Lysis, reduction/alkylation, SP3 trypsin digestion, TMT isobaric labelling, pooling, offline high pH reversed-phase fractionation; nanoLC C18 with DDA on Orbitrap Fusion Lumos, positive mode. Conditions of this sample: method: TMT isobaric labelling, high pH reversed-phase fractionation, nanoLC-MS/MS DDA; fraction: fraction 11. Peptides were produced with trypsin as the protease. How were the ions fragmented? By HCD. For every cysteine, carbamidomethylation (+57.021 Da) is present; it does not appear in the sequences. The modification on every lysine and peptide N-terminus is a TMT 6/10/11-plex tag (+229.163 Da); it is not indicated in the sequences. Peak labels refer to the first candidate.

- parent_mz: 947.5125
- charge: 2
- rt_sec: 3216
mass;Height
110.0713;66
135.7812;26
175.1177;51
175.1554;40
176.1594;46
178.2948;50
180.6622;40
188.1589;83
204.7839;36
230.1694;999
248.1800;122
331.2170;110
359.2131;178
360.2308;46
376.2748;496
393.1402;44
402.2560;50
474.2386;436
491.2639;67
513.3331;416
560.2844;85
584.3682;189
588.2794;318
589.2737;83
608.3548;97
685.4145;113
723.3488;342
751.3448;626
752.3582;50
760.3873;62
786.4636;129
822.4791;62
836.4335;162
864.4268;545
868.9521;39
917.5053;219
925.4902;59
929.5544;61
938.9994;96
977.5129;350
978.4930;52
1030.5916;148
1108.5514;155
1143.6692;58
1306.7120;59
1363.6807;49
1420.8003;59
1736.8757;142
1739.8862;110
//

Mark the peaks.
imm H 110.0713, whole tag 230.1694, a1 331.2170, b1 359.2131, y1 376.2748, int. DNY 393.1402, b2 474.2386, y2 513.3331, a3 560.2844, y3 584.3682, b3 588.2794, y4 685.4145, a4 723.3488, b4 751.3448, y5 786.4636, a5 836.4335, b5 864.4268, y6 917.5053, precursor-17(2+) 938.9994, b6 977.5129, y7 1030.5916, b7 1108.5514, y8 1143.6692, b10-18 1363.6807

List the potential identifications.
EDNYIIMTTAHK - near certain

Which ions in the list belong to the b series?
b1, b2, b3, b4, b5, b6 and b7.

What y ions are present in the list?
y1, y2, y3, y4, y5, y6, y7 and y8.

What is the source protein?
Endoplasmic reticulum lectin 1 (Erlec1, Q8VEH8, Mus musculus), residues 63 to 74.

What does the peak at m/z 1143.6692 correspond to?
What appears at m/z 1143.6692 is y8, namely the last 8 residues (IIMTTAHK), charge 1+.